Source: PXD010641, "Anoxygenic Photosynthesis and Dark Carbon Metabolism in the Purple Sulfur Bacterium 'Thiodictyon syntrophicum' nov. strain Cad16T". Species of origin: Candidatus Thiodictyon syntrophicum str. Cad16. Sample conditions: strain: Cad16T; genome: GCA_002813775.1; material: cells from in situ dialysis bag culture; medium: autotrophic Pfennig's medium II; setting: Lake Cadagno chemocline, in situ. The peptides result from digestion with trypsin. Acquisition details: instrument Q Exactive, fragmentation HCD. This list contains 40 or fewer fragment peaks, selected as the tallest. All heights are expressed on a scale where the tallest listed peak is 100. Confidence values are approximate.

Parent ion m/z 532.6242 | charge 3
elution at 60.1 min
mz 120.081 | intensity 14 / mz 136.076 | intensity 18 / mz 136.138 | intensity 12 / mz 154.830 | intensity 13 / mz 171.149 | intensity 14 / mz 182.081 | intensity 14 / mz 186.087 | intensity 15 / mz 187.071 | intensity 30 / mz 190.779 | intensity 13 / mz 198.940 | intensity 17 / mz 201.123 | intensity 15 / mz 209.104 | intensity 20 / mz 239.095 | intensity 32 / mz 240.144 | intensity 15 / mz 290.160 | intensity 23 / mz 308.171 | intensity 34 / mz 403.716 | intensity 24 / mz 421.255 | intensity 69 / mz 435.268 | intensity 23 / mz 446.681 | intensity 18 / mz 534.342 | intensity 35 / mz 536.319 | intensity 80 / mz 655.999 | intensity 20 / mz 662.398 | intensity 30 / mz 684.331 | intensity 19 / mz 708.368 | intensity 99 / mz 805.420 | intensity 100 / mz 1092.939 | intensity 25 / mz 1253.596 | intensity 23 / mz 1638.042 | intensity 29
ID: HAVLLAGEPGDTFLR - 99%
Calculated monoisotopic mass: 1594.8467 Da | Error: +2.5 ppm | Intensity explained: 62% | Bond coverage: 9 of 14 | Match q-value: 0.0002 | Source protein: DUF86 domain-containing protein (THSYN_25070, A0A2K8UE75) | Neutral mass: 1594.851 Da
What each peak is: 435.268 [y3], 536.319 [y4], 708.368 [y6], 805.420 [y7], 209.104 [b2], 308.171 [b3], 421.255 [b4], 534.342 [b5], 662.398 [b7], 290.160 [b3-H2O], 187.071 [int GE], 120.081 [F immonium]